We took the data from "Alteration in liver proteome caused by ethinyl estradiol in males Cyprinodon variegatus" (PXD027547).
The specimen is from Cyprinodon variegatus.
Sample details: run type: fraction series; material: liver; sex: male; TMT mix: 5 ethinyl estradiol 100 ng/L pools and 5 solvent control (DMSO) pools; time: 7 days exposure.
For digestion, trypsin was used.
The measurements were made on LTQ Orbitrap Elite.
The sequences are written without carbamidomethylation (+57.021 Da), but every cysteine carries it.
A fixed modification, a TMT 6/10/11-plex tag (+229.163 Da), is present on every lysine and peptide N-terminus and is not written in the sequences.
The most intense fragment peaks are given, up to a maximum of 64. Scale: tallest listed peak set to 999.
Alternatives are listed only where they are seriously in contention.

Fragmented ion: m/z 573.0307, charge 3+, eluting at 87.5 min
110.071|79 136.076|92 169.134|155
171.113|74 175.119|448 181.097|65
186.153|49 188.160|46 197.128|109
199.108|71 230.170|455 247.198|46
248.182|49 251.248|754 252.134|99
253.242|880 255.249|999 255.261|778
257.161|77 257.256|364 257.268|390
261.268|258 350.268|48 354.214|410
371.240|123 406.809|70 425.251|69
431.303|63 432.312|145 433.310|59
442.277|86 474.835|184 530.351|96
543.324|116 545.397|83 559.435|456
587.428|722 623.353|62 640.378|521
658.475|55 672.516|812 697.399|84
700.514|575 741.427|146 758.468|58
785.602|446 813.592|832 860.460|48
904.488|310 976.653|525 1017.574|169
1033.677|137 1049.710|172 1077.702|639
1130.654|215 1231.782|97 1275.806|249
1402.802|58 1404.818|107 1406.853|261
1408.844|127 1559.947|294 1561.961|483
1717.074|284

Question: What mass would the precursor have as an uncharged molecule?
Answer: From (m/z − 1.00728) × 3 we get 1716.070 Da.

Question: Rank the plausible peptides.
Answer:
  KIIYTPTAPVR (confidence 0.99)

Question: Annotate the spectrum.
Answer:
immonium Y 136.076
PV-CO internal 169.134
TP-CO internal 171.113
y1 175.119
TP-H2O internal 181.097
PV internal 197.128
TP internal 199.108
tag ion 230.170
y2-NH3 257.161
y3-NH3 354.214
y3 371.240
y4-NH3 425.251
y4 442.277
b5-H2O²⁺ 530.351
y5 543.324
a1 559.435
b1 587.428
y6-NH3 623.353
y6 640.378
a2 672.516
b2 700.514
y7 741.427
a3 785.602
b3 813.592
y8 904.488
b4 976.653
y9 1017.574
a5 1049.710
b5 1077.702
y10 1130.654
b7 1275.806
precursor 1717.074

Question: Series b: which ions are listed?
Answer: b1, b2, b3, b4, b5 and b7.

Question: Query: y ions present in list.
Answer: y1, y3, y4, y5, y6, y7, y8, y9 and y10.

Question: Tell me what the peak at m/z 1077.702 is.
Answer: Peak m/z 1077.702 -> b5: the first 5 residues (KIIYT), charge 1+.